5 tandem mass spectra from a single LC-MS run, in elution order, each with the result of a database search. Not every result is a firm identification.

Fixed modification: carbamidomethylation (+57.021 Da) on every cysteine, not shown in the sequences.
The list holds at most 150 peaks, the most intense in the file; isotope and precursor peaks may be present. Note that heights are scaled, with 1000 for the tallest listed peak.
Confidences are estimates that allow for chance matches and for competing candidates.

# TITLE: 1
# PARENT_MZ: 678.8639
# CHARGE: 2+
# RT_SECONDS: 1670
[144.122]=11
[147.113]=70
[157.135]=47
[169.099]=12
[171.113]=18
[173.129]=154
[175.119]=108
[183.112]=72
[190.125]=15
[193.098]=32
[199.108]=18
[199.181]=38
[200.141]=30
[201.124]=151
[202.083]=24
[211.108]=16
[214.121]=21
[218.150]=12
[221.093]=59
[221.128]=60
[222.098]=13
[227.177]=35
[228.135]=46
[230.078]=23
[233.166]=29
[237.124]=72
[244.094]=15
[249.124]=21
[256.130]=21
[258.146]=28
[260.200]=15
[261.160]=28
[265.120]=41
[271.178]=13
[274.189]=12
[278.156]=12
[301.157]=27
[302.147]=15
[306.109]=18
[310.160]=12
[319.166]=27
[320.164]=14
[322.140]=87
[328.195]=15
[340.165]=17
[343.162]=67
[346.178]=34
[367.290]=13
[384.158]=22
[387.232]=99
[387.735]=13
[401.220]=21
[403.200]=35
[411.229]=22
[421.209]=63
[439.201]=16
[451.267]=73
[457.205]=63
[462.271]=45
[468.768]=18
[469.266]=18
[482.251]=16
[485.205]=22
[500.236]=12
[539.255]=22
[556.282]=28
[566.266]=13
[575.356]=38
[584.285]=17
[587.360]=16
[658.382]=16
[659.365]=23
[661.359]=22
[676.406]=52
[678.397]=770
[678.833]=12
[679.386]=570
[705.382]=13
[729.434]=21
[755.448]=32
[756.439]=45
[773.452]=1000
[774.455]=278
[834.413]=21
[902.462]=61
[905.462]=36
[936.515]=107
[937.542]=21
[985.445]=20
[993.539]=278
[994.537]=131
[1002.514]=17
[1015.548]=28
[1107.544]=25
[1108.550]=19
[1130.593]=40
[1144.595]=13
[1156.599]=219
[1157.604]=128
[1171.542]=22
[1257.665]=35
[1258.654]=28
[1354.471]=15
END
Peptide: VTYGYPTLSTVR, 0.99
Theoretical neutral mass: 1355.7085 Da; Error: +3.5 ppm; Order not shown by the fragments: S9-T10
Peak identities:
175.12,y1 +R
274.19,y2 +V
462.27,y4 +ST
575.36,y5 +L
676.41,y6 +T
773.45,y7 +P
387.23,y7^2+
936.52,y8 +Y
468.77,y8^2+
993.54,y9 +G
1156.60,y10 +Y
1257.67,y11 +T
201.12,b2 +VT
421.21,b4 +YG
584.29,b5 +Y
658.38,y6-18
659.37,y6-17
755.45,y7-18
756.44,y7-17
183.11,b2-18
346.18,b3-18
403.20,b4-18
566.27,b5-18
173.13,a2
556.28,a5
171.11,internal PT-28
193.10,internal YG-28
199.11,internal PT
221.09,internal YG
237.12,internal TY-28
265.12,internal TY
322.14,internal TYG
384.16,internal YGY
485.21,internal TYGY
222.10,internal YG isotope
387.74,y7^2+ isotope
469.27,y8^2+ isotope
774.46,y7 isotope
994.54,y9 isotope
1157.60,y10 isotope

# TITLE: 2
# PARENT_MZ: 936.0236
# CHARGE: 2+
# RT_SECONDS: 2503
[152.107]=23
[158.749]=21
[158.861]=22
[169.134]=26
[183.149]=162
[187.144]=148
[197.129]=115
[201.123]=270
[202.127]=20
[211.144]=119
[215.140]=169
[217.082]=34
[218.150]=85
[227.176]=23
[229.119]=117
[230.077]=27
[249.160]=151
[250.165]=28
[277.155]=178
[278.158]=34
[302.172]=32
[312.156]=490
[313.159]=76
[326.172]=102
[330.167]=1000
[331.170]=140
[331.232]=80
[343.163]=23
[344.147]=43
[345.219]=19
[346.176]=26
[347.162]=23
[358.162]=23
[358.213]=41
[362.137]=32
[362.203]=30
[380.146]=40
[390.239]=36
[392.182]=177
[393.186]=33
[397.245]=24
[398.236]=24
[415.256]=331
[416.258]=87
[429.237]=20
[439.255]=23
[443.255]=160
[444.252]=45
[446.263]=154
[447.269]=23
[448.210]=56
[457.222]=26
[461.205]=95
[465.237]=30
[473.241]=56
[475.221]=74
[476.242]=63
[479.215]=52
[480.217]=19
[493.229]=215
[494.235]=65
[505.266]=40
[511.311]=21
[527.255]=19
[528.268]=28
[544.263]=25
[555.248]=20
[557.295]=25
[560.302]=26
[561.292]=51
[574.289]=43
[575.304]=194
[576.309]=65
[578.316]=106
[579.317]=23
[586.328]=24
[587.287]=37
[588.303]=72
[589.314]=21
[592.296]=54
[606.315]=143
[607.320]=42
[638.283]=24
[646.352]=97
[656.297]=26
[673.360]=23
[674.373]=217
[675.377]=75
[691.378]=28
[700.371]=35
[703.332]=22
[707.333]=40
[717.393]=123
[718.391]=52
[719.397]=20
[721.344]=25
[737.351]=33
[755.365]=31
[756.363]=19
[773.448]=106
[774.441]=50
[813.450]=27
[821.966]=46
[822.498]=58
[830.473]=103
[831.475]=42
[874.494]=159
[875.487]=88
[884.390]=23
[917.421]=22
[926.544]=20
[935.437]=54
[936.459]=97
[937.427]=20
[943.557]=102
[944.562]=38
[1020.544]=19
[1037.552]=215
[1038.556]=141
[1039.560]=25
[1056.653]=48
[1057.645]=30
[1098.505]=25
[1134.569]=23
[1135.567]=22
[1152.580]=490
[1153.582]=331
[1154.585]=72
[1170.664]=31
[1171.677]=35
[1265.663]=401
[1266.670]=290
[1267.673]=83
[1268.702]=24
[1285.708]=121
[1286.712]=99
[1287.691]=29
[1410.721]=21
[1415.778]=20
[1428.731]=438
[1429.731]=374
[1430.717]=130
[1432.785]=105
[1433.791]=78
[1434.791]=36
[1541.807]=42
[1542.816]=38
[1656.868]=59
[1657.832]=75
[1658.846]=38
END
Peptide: IDPLFNN[+0.9840]IIIAGINSQK, 0.98
Theoretical neutral mass: 1870.0200 Da; Error: +6.7 ppm; Order not shown by the fragments: I1-D2, G12-I13, S15-K17
Peak identities:
362.20,y3 +SQK
476.24,y4 +N
646.35,y6 +GI
717.39,y7 +A
830.47,y8 +I
943.56,y9 +I
1056.65,y10 +I
1171.68,y11 +N[+0.9840]
1285.71,y12 +N
1432.79,y13 +F
773.45,y14^2+ +L
821.97,y15^2+ +P
229.12,b2 +ID
326.17,b3 +P
439.26,b4 +L
586.33,b5 +F
700.37,b6 +N
813.45,y8-17
926.54,y9-17
1268.70,y12-17
1415.78,y13-17
1265.66,b12-17
201.12,a2
343.16,internal NN[+0.9840]I
358.21,internal PLF
473.24,internal DPLF
587.29,internal PLFNN[+0.9840]
202.13,a2 isotope
718.39,y7 isotope
719.40,y7 2nd isotope
831.48,y8 isotope
944.56,y9 isotope
1266.67,b12-17 isotope
1267.67,b12-17 2nd isotope
1286.71,y12 isotope
1433.79,y13 isotope
1434.79,y13 2nd isotope

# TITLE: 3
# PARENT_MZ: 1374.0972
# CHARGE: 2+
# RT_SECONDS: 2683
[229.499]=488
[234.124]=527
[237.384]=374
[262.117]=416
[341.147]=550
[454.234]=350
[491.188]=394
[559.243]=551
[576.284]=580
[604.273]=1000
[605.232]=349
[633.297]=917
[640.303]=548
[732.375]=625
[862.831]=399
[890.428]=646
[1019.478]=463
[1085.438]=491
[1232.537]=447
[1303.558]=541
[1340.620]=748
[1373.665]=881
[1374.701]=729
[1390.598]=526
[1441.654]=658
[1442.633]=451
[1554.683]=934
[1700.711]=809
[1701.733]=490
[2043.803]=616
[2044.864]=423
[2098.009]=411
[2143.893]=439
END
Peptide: NFDNIVLDDFYSAFDSQDNYESK isolated at M+1, 0.90
Theoretical neutral mass: 2745.1718 Da; Order not shown by the fragments: N1-F2, D3-N4, V6-D9, F10-Y11, A13-F14, D15-D18, N19-K23
Peak identities:
640.30,y5
1085.44,y9
1303.56,y11 +AF
1390.60,y12 +S
1700.71,y14 +FY
262.12,b2 +NF
491.19,b4 +DN
604.27,b5 +I
234.12,a2

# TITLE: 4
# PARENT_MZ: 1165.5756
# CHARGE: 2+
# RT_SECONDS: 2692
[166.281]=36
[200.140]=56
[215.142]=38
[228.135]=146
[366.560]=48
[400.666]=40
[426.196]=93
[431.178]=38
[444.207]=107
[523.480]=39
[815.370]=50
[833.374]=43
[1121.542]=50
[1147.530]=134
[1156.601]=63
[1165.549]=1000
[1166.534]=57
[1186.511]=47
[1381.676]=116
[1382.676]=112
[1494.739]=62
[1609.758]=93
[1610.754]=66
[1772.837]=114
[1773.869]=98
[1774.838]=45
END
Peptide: NLDTLYDIYNNMDEIELLK isolated at M+1, 0.90
Theoretical neutral mass: 2328.1195 Da; Order not shown by the fragments: N1-L2, D3-T4, Y9-K19
Peak identities:
1381.68,y11
1494.74,y12 +I
1609.76,y13 +D
1772.84,y14 +Y
228.14,b2 +NL
444.21,b4 +DT
426.20,b4-18
200.14,a2
1382.68,y11 isotope
1610.75,y13 isotope

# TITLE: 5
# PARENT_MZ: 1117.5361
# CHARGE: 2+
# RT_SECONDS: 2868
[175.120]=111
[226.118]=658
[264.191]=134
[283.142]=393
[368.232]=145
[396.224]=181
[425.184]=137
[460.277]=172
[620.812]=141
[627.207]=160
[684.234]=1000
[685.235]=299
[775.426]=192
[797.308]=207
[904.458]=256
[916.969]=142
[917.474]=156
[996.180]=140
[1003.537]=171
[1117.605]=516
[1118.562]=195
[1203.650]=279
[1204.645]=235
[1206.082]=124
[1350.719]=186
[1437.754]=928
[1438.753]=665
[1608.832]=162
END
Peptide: CEEPQ[-17.0265]GISFSLVESLDALEK, 0.35
Peak identities:
460.28,y4
775.43,y7 +SLD
904.46,y8 +E
1003.54,y9 +V
1203.65,y11 +SL
1350.72,y12 +F
1437.75,y13 +S
627.21,b5
684.23,b6 +G
797.31,b7 +I
685.24,b6 isotope
1204.65,y11 isotope
1438.75,y13 isotope

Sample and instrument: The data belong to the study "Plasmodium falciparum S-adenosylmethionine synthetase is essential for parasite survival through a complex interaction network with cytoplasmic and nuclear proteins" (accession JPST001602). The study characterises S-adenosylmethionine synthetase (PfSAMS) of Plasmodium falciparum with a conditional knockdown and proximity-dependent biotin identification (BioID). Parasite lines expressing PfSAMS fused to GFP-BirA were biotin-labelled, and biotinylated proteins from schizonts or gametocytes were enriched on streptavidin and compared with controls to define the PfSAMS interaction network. Experimental condition: organism: Plasmodium falciparum; strain: NF54; extract: streptavidin pull-down of biotinylated proteins; method: nanoLC-MS/MS Orbitrap Exploris 480 DDA positive mode. Proteolysis: trypsin. Note that fragmentation was by HCD.